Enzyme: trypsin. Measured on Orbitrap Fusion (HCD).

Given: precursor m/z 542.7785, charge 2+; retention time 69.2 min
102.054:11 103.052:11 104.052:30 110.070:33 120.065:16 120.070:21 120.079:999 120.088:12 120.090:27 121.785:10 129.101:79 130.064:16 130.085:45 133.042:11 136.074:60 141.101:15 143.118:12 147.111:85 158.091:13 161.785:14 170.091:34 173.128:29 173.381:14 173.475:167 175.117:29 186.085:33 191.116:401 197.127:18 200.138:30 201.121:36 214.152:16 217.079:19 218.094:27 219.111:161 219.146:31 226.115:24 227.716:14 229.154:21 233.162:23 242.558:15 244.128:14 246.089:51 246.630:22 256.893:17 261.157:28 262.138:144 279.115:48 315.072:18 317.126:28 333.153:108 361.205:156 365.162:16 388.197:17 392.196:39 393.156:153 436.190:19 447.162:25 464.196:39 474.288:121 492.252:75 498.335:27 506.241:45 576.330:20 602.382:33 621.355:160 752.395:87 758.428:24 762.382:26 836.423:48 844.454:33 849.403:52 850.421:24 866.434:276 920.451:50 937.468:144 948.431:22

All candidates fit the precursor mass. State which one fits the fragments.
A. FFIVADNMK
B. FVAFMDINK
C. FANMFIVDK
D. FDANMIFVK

C
How many b and y ions does each candidate match? 3 for A, 3 for B, 11 for C and 2 for D.

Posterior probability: 99%
Ions assigned:
m/z 104.052: imm. M
m/z 120.079: imm. F
m/z 129.101: y1-H2O
m/z 130.085: y1-NH3
m/z 147.111: y1
m/z 158.091: int. AN-CO
m/z 186.085: int. AN
m/z 191.116: a2
m/z 218.094: int. NM-CO
m/z 219.111: b2
m/z 233.162: int. FI-CO
m/z 244.128: y2-H2O
m/z 246.089: int. NM
m/z 261.157: int. FI
m/z 262.138: y2
m/z 279.115: int. MF
m/z 317.126: int. ANM
m/z 333.153: b3
m/z 361.205: y3
m/z 392.196: int. MFI
m/z 393.156: int. NMF
m/z 447.162: b4-NH3
m/z 464.196: b4
m/z 474.288: y4
m/z 506.241: int. NMFI
m/z 621.355: y5
m/z 752.395: y6
m/z 849.403: y7-NH3
m/z 866.434: y7
m/z 920.451: y8-NH3
m/z 937.468: y8